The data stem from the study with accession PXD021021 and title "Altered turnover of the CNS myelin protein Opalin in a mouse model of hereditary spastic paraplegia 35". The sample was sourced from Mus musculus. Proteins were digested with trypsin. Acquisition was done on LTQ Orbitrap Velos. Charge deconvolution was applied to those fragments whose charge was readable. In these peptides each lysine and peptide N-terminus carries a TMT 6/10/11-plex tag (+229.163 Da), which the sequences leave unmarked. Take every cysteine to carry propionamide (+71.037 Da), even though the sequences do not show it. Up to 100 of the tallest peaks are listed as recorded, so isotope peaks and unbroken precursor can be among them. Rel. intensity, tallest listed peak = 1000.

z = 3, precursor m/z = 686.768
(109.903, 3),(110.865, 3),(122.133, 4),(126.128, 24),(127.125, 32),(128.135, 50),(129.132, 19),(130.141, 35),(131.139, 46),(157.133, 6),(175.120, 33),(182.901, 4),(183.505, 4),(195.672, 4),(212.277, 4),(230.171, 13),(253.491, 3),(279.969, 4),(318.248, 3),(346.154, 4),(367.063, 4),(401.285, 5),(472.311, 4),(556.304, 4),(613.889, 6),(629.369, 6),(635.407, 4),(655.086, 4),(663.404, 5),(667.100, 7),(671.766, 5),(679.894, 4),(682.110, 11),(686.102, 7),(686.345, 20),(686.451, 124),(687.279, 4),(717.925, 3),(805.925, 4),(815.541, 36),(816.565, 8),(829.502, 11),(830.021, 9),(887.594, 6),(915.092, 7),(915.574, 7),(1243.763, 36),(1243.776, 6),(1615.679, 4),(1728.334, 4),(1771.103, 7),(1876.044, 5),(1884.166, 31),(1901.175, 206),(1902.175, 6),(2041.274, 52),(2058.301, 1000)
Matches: {"KLDQVEKELLR": 0.90}
Modified residues: only the fixed ones | From protein: ATP synthase peripheral stalk subunit OSCP, mitochondrial (Atp5po, Q9DB20) | Protein positions: 54-64 | Protein's organism: Mus musculus | Neutral mass: 2057.282 Da
Annotated peaks: reporter = 126.128, reporter = 127.125, reporter = 128.135, reporter = 129.132, reporter = 130.141, reporter = 131.139, y1 = 175.120, whole tag = 230.171, y3 = 401.285, b4^2+ = 472.311, y9^2+ = 679.894, b3 = 815.541, b8^2+ = 829.502, y5 = 887.594, y8 = 1243.763, b9 = 1771.103, b10 = 1884.166, precursor = 2058.301